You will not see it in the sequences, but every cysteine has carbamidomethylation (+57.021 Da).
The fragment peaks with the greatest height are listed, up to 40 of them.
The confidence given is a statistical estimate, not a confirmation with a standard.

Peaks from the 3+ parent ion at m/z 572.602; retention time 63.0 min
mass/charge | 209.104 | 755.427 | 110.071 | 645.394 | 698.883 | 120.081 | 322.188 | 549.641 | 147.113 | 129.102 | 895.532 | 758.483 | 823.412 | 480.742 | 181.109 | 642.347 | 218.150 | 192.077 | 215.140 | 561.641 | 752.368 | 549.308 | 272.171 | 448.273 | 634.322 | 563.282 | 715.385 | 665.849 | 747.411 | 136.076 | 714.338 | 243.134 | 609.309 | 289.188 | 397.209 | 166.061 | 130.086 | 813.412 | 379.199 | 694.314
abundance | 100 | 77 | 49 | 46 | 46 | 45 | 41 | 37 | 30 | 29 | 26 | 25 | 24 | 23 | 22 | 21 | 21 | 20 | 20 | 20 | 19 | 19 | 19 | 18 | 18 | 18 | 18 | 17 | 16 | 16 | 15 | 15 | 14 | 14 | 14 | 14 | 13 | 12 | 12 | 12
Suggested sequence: LEMWEDVVICHER (high)
PTMs: only the fixed ones
Molecular formula: C74H114N20O23S2
Monoisotopic mass: 1714.7807 Da
Share of listed intensity explained: 11%
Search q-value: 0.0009
Protein match: Tetratricopeptide repeat protein 27 (Ttc27, Q8CD92)
Position in protein: 470-482
Ions assigned: immonium H at 110.07 | a2 at 215.14 | y5 at 714.34 | b2 at 243.13 | y6 at 813.41
Likely also present: AHLLADMAHISGLVAAK (3+), giving y1 at 147.11 | b2 at 209.10 | y2 at 218.15 | y3 at 289.19 | b3 at 322.19 | y7 at 645.39 | b8 at 823.41 | y9 at 895.53

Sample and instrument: Species sampled: Mus musculus. The sample: material: primary myoblasts; genotype: floxed control (Tnf flox); time: 2 days differentiation; extract: cytoplasmic protein fraction. Digestion of the proteins employed trypsin. MS/MS on Orbitrap Exploris 480, fragmentation by HCD.